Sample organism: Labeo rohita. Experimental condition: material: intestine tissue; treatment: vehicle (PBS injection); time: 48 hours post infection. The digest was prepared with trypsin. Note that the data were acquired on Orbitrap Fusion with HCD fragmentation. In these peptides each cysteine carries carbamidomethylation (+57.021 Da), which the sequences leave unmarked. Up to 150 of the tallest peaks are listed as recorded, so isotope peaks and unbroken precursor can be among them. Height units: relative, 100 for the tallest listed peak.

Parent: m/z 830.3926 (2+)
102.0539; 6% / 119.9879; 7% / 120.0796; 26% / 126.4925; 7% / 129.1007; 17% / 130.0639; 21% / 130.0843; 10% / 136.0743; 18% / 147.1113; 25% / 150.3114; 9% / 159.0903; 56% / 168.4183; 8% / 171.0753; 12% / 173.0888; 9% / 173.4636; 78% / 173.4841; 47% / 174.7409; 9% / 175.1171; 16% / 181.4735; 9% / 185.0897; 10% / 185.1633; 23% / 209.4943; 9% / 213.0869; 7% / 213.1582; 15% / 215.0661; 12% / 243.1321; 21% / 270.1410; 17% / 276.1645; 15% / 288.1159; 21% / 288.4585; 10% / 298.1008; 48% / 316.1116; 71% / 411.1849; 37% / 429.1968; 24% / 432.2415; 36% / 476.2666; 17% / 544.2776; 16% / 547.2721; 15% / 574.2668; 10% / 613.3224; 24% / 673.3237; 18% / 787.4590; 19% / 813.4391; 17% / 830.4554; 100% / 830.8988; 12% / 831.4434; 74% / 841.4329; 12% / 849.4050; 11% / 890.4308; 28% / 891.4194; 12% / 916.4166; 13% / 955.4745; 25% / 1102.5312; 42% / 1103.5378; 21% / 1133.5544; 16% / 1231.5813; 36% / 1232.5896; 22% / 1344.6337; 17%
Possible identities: {"[Acetyl]-GDTLEFNDIHTEVK": "90%"}
Modified residues: acetylation on the N-terminus | Elemental formula: C72H110N18O27 | Calculated mass: 1658.7788 Da | Mass error: -4.9 ppm | Cleavages seen: 9 of 13 | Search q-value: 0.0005 | Protein: FACT complex subunit SSRP1 (H4Q32_028388, A0ABQ8L9H0) | Position in protein: 2-15 | Taxon: Labeo rohita | Precursor neutral mass: 1658.771 Da | Order not fixed by the main ion series: G1-D2, D8-I9, T11-V13
Fragment annotation: 147.1113 is y1, 476.2666 is y4, 613.3224 is y5, 841.4329 is y7, 955.4745 is y8, 1102.5312 is y9, 1231.5813 is y10, 215.0661 is b2, 316.1116 is b3, 429.1968 is b4, 129.1007 is y1-H2O, 130.0843 is y1-NH3, 298.1008 is b3-H2O, 411.1849 is b4-H2O, 288.1159 is a3, 102.0539 is immonium E, 120.0796 is immonium F, 1103.5378 is y9 isotope, 1232.5896 is y10 isotope